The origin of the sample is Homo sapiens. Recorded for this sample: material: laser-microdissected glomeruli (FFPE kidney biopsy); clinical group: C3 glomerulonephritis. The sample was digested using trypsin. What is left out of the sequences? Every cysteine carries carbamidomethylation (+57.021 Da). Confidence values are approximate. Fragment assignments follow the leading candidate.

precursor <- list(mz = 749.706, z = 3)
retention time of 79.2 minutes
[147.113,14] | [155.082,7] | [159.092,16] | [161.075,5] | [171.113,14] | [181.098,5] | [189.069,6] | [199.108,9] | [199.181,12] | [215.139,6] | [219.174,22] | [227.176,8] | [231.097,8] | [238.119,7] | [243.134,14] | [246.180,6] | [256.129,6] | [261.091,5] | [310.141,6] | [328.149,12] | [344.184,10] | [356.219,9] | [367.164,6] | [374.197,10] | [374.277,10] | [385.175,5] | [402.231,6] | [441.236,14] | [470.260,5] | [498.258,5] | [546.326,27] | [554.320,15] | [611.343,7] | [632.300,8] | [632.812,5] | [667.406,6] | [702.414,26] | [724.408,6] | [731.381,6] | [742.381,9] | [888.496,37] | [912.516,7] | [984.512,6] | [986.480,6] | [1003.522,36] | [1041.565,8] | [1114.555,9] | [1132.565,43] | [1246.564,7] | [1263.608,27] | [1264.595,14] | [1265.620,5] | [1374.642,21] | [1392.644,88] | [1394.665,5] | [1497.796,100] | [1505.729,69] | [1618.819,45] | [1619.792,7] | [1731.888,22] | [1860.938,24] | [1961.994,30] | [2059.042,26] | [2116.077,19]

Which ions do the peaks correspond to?
  147.11 y1
  246.18 y2
  374.28 y3
  546.33 y5
  702.41 y6
  888.50 y7
  1003.52 y8
  1132.57 y9
  1263.61 y10
  632.30 y10++
  1392.64 y11
  1505.73 y12
  1618.82 y13
  1731.89 y14
  1860.94 y15
  1961.99 y16
  2059.04 y17
  2116.08 y18
  189.07 b2
  742.38 b7
  984.51 b9
  1114.56 y9-H2O
  1246.56 y10-NH3
  1374.64 y11-H2O
  161.08 a2
  155.08 int. GP
  171.11 int. PT-CO
  181.10 int. PT-H2O
  199.11 int. PT
  199.18 int. LL-CO
  215.14 int. EL-CO
  227.18 int. LL
  231.10 int. TE
  238.12 int. GPT-H2O
  243.13 int. EL
  256.13 int. GPT
  261.09 int. EM
  310.14 int. PTE-H2O
  328.15 int. PTE
  344.18 int. TEL
  356.22 int. ELL
  385.18 int. GPTE
  441.24 int. PTEL
  554.32 int. PTELL
  667.41 int. PTELLI
  159.09 immonium W

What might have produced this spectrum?
MGPTELLIEMEDWK[+27.9949]GDKVK
Confidence in the match: 90%

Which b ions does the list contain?
b2, b7 and b9.

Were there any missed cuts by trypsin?
The peptide has 1, after K17.

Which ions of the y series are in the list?
y1, y2, y3, y5, y6, y7, y8, y9, y10, y11, y12, y13, y14, y15, y16, y17 and y18.